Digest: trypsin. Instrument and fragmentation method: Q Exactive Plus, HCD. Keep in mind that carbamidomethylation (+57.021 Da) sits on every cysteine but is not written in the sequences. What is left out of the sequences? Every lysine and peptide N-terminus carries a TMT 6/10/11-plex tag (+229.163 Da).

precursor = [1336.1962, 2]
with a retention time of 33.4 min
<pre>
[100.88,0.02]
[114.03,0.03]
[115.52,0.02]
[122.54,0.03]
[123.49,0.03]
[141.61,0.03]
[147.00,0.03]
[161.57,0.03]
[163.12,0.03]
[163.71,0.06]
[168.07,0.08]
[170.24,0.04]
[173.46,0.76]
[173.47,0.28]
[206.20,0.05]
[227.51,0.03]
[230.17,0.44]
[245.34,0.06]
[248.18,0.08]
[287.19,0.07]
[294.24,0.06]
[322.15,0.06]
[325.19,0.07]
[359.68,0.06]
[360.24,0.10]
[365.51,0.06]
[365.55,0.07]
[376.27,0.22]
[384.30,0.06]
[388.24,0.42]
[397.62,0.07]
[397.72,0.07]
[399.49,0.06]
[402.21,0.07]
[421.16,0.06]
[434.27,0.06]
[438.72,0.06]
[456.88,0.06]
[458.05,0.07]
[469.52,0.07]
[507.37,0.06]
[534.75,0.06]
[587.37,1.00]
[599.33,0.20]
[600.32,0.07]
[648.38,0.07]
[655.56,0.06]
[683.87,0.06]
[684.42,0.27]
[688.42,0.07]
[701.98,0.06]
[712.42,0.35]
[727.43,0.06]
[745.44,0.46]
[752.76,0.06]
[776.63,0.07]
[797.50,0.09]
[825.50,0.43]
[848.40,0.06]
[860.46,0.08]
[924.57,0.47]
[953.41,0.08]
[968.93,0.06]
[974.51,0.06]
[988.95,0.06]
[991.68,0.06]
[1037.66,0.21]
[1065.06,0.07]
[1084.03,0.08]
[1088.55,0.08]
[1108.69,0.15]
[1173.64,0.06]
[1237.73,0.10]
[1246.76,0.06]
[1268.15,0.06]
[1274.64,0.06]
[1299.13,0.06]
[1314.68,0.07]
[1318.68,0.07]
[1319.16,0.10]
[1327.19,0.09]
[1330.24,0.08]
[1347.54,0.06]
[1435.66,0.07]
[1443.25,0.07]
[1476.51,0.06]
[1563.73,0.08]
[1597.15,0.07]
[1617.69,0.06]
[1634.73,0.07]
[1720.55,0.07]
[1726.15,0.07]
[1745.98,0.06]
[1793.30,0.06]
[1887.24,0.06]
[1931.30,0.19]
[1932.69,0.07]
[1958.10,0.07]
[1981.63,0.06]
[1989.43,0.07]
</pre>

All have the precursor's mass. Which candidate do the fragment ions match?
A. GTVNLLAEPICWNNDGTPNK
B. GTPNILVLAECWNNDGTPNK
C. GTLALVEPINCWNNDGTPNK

GTPNILVLAECWNNDGTPNK, labeled B. The b and y ion matches total 11 for A, 19 for B and 11 for C.

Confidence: 0.99
What each peak is: 587.37: y3, 924.57: b7, 745.44: y5, 230.17: tag ion, 825.50: b6, 388.24: b2, 712.42: b5, 684.42: a5, 376.27: y1, 1037.66: b8, 599.33: b4, 1108.69: b9, 1237.73: b10, 360.24: a2, 1327.19: p-H2O^2+, 797.50: a6, 1088.55: y8, 1563.73: y11, 860.46: y6, 688.42: y4, 325.19: PNI internal, 287.19: b1, 1634.73: y12, 974.51: y7, 1617.69: y12-NH3, 1274.64: y9, 727.43: y5-H2O